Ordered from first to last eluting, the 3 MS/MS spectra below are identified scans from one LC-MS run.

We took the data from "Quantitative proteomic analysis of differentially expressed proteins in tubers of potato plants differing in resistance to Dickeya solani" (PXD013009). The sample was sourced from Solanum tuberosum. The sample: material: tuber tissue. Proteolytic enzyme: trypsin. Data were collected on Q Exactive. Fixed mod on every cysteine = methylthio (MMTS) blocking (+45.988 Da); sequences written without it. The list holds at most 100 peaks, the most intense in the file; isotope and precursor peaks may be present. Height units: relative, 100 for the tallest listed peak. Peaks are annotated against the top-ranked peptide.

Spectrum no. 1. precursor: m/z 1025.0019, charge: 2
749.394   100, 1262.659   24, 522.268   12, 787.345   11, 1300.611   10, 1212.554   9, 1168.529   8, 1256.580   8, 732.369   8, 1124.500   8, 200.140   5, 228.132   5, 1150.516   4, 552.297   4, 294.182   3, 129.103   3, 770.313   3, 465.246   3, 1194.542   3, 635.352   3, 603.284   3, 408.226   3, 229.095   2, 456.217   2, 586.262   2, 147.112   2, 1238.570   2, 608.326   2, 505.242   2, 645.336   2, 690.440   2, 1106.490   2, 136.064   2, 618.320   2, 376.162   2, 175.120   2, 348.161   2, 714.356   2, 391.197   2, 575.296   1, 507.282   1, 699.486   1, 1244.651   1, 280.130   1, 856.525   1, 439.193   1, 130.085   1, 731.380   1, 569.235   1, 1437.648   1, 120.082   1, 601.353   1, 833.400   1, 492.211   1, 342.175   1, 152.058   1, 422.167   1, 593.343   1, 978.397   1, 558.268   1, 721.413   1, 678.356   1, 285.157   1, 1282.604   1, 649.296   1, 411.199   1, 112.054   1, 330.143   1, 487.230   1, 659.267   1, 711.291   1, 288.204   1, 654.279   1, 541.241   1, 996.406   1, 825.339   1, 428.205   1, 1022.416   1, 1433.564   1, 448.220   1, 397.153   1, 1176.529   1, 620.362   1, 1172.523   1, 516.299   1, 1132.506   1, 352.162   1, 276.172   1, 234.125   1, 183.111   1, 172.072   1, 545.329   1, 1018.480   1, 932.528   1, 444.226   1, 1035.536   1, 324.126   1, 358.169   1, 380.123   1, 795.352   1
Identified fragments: 147.112 -> y1 | 408.226 -> y4 | 465.246 -> y5 | 522.268 -> y6 | 678.356 -> y8 | 749.394 -> y9 | 172.072 -> b3 | 285.157 -> b4 | 342.175 -> b5 | 456.217 -> b7 | 603.284 -> b8 | 1172.523 -> b17 | 1300.611 -> b19 | 129.103 -> y1-H2O | 130.085 -> y1-NH3 | 391.197 -> y4-NH3 | 448.220 -> y5-NH3 | 505.242 -> y6-NH3 | 732.369 -> y9-NH3 | 1282.604 -> b19-H2O | 575.296 -> a8 | 228.132 -> GGI internal | 120.082 -> immonium F
Sequence: GGGIGGGFGGGAGGGVGAGAGVGGGFGK (90%)
Elemental formula: C87H133N29O29
Theoretical neutral mass: 2047.9824 Da
Protein's organism: Solanum tuberosum
Precursor neutral mass: 2047.989 Da
Order not shown by the fragments: G9-G17, A18-G19, G21-V22, G25-G27

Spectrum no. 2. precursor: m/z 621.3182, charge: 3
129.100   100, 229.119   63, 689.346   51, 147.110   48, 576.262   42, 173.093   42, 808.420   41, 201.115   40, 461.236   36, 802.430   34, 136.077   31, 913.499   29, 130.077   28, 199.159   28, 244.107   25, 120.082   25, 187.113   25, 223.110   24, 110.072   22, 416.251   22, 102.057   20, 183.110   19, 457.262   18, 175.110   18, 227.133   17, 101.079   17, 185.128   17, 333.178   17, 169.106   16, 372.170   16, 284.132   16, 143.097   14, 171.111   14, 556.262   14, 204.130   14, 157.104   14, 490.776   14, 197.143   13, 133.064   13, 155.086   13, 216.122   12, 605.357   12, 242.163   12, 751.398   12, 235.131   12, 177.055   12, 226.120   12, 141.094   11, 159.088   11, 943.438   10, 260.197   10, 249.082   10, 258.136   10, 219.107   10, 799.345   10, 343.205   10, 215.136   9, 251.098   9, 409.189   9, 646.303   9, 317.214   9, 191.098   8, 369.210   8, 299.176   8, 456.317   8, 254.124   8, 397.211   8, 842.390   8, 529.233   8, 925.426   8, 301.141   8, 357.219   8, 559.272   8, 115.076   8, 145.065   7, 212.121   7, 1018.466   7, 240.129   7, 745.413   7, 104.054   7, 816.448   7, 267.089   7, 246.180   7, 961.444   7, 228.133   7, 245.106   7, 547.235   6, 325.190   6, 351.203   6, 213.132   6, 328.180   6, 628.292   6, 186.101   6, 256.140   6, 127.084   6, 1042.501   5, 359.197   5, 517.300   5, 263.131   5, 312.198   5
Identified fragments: 147.110 -> y1 | 333.178 -> y3 | 461.236 -> y5 | 576.262 -> y6 | 689.346 -> y7 | 802.430 -> y8 | 961.444 -> b9 | 397.211 -> b4-H2O | 842.390 -> b8-H2O | 943.438 -> b9-H2O | 1042.501 -> b10-H2O | 102.057 -> a1 | 173.093 -> a2
Sequence: EATISKDDTVILDGAGEK (90%)
Elemental formula: C78H132N20O32
Theoretical neutral mass: 1860.9317 Da
Protein's organism: Solanum tuberosum
Precursor neutral mass: 1860.933 Da
Order not shown by the fragments: E1-T9, G14-A15, G16-E17

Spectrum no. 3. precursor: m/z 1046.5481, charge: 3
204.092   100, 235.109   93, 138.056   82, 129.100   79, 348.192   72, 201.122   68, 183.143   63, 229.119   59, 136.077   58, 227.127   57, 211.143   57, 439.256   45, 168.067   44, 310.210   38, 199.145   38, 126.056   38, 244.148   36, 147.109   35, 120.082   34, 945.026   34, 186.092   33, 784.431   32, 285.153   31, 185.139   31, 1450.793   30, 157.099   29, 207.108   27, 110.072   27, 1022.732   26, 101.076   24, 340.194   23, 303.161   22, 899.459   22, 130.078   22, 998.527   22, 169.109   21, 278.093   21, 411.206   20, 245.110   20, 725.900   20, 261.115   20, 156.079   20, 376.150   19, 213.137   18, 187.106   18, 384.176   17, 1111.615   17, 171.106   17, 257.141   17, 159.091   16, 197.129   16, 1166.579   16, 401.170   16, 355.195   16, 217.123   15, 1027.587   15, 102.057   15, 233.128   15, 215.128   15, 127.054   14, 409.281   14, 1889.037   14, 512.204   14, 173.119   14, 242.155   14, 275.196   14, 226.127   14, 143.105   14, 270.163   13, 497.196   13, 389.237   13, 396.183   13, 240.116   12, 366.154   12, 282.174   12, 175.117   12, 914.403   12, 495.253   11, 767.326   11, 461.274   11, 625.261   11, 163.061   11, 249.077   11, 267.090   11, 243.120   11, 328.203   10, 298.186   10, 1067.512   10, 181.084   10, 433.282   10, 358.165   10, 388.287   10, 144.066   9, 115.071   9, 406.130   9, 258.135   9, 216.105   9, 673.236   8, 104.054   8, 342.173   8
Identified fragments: 784.431 -> y7 | 899.459 -> y8 | 998.527 -> y9 | 1111.615 -> y10 | 1450.793 -> y13 | 725.900 -> y13²⁺ | 1889.037 -> y17 | 945.026 -> y17²⁺ | 235.109 -> b2 | 348.192 -> b3 | 461.274 -> b4 | 433.282 -> a4 | 110.072 -> immonium H | 136.077 -> immonium Y
Sequence: YAIICQQNGLVPIVEPEILVDGSHDIKK (90%)
Elemental formula: C140H229N35O42S2
Theoretical neutral mass: 3136.6301 Da
Precursor neutral mass: 3136.622 Da
Order not shown by the fragments: Y1-A2, C5-V11, P12-E15, P16-I18, G22-K28